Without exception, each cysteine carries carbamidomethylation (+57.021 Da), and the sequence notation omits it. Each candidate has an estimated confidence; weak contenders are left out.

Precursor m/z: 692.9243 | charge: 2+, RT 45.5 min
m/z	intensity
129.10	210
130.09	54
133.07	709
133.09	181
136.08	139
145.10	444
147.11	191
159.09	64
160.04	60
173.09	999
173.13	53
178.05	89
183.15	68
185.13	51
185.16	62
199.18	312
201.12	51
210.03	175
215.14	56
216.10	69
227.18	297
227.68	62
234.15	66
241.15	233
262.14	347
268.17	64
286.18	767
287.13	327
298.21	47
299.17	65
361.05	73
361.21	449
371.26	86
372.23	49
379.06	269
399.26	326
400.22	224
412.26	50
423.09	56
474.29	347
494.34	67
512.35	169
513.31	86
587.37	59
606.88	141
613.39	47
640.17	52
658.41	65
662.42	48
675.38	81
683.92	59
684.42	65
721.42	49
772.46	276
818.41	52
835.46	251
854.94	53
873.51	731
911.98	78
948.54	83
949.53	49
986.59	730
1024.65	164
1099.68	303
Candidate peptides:
* TALLLTNALIVDK, 99%
PTMs: none | Molecular formula: C63H113N15O19 | Theoretical neutral mass: 1383.8337 Da | Error: +0.2 ppm | Intensity explained: 72% | Bonds covered: 11 of 12 | Protein match: RNA-binding region RNP-1 domain-containing protein (DDB_G0291155, Q54F26) | Observed mass: 1383.834 Da | Stretches of unproven order: T1-A2
Peak identities: 129.10 is y1-H2O, 130.09 is y1-NH3, 145.10 is a2, 147.11 is y1, 173.09 is b2, 185.13 is int AL, 199.18 is int LL-CO, 215.14 is int LT, 216.10 is int TN, 227.18 is int LL, 262.14 is y2, 268.17 is b3-H2O, 286.18 is b3, 287.13 is int TNA, 298.21 is int ALL, 299.17 is int NAL, 361.21 is y3, 371.26 is a4, 399.26 is b4, 400.22 is int LTNA, 412.26 is int NALI, 474.29 is y4, 494.34 is b5-H2O, 512.35 is b5, 587.37 is y5, 606.88 is y11 2+, 613.39 is b6, 658.41 is y6, 683.92 is p-H2O 2+, 684.42 is p-H2O 2+ isotope, 772.46 is y7, 873.51 is y8, 986.59 is y9, 1024.65 is b10, 1099.68 is y10

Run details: The sample was prepared from Dictyostelium discoideum. Anti-FOS antibody bead immunoprecipitation from CHAPS lysate, elution with methylfucoside in urea, reduction, alkylation, LysC/trypsin digestion, C18 cleanup; nanoLC 75 min gradient, Q Exactive Plus, stepped HCD, top 20. Conditions of this sample: strain: AX3; genotype: wild type; treatment: immunoprecipitation with anti-O-Ser-fucose antibody; extract: anti-FOS immunoprecipitate. Peptides were generated by digestion with trypsin. Precursors were fragmented using HCD; instrument: Q Exactive Plus.